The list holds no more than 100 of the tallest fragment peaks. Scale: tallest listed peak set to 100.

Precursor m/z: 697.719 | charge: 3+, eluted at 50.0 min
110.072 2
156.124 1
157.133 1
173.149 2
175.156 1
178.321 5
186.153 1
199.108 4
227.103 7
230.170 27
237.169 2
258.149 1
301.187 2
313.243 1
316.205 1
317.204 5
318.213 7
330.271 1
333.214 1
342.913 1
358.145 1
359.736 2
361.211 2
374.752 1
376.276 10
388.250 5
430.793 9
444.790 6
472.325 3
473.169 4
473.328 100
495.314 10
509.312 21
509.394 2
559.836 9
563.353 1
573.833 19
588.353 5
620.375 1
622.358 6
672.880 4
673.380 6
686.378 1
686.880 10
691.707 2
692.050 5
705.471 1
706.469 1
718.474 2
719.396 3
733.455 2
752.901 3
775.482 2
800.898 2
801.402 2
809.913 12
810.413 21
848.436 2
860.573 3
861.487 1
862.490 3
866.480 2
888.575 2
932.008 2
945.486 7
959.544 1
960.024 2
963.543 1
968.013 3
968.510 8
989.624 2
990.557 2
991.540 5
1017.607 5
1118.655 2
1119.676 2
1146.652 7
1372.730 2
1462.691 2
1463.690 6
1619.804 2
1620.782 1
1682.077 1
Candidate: [TMT6plex]-MK[TMT6plex]GLEEPEMDPK[TMT6plex]
Chance of being right: 99%
Mods: a TMT 6/10/11-plex tag on the N-terminus, a TMT 6/10/11-plex tag on K2 and a TMT 6/10/11-plex tag on K12
Share of listed intensity explained: 69%
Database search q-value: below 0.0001
Organism: Homo sapiens
Precursor neutral mass: 2090.135 Da
Residues whose order the peaks leave open: none
Fragment ions:
199.108,int. EP-CO
227.103,int. EP
230.170,whole tag
237.169,y2++
333.214,a1
358.145,int. PEM
359.736,b2++
361.211,b1
376.276,y1
388.250,b3++
444.790,b4++
473.169,int. PEMD
473.328,y2
509.312,b5++
573.833,b6++
588.353,y3
622.358,b7++
686.880,b8++
691.707,precursor-H2O+++
692.050,precursor-NH3+++
718.474,b2
719.396,y4
775.482,b3
800.898,b10-H2O++
801.402,b10-NH3++
809.913,b10++
810.413,b10++ isotope
848.436,y5
860.573,a4
888.575,b4
945.486,y6
989.624,a5
1017.607,b5
1146.652,b6

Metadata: The sample derives from Homo sapiens. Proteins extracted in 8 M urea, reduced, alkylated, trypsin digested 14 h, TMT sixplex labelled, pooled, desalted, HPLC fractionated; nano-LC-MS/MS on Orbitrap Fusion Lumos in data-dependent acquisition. Sample details: material: cultured cells. The protease used was trypsin. MS/MS on Orbitrap Fusion Lumos, fragmentation by HCD.